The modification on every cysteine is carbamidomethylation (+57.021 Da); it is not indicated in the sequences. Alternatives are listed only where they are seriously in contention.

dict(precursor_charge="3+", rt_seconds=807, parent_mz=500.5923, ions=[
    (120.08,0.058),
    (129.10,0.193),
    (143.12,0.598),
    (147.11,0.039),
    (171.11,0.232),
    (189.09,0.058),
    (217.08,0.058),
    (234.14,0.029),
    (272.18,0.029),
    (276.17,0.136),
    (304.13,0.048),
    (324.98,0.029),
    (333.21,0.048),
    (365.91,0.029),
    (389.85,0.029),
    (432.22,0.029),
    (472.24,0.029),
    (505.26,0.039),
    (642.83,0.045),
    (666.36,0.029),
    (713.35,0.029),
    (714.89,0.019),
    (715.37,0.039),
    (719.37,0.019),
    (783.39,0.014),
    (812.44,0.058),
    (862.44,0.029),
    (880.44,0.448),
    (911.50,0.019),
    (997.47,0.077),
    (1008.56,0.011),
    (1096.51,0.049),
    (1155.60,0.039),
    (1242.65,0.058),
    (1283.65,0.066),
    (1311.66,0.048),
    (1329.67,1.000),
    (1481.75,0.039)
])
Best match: AVSSFKPATYDVSK (confidence 0.90)
Modified residues: none | Formula: C68H106N16O22 | Calculated mass: 1498.7668 Da | Precursor error: -7.8 ppm | Matched intensity: 70% | Bond coverage: 6 of 13 | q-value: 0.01 | Order taken from the database: A1-V2, F5-K6, A8-D11, V12-S13
Fragment matches: 120.08 = immonium F; 143.12 = a2; 147.11 = y1; 171.11 = b2; 276.17 = internal FK; 333.21 = y3; 783.39 = y7; 862.44 = y8-H2O; 880.44 = y8; 1155.60 = y10; 1311.66 = y12-H2O; 1329.67 = y12

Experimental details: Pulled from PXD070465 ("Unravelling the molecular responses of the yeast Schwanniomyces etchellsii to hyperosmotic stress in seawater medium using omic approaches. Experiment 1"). Experimental condition: organism: Schwanniomyces etchellsii; strain: CECT 11406; material: yeast cells. Proteins were digested with trypsin. These spectra were measured on TripleTOF 6600+.